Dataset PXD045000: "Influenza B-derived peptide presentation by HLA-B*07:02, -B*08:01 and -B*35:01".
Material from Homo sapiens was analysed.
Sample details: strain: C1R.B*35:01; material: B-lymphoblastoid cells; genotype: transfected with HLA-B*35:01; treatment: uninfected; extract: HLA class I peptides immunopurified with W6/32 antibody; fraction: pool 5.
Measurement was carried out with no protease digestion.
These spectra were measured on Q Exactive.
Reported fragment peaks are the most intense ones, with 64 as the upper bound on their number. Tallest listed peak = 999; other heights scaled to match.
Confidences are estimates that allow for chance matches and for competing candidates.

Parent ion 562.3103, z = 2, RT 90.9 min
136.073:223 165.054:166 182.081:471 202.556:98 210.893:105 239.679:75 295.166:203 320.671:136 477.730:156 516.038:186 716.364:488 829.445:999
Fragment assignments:
182.081 → y_1+
295.166 → y_2+
716.364 → b_7+
829.445 → b_8+
136.073 → imm Y
Sequence: DLKNTSGLLY [80%]; else AFSAEPLLIY [5%]